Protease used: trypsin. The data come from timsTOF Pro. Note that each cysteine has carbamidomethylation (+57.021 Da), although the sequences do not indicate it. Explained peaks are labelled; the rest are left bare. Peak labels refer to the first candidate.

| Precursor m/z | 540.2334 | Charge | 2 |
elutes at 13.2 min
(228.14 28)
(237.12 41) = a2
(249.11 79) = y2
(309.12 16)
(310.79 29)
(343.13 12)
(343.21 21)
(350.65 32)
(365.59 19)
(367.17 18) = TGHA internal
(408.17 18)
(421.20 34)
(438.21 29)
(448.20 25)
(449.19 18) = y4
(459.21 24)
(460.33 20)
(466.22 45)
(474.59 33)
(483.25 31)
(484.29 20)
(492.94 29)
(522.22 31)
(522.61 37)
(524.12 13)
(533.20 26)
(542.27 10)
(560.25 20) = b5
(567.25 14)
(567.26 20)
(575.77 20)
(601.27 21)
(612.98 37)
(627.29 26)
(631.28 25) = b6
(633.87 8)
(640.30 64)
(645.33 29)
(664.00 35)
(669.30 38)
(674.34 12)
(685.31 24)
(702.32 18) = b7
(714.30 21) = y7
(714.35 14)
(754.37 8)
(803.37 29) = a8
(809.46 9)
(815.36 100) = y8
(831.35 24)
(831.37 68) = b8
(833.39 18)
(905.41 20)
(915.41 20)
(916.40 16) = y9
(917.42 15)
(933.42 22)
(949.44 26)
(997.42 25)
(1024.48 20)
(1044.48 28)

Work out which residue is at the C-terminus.
It is glutamate (E).

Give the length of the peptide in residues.
10 amino acid residues.

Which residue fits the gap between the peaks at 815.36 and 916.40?
The gap is 101.04, which matches threonine (T), residue mass 101.05.

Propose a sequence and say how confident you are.
YTTGHAAETE, near certain

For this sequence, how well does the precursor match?
m/z calculated: 540.2356. Resulting error: -4.1 ppm.

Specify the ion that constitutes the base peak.
Assignment for m/z 815.36: y8, i.e. the last 8 residues (TGHAAETE), charge 1+.

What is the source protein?
Methyl-accepting chemotaxis protein (CCNA_00348, A0A0H3C535), residues 164 to 173.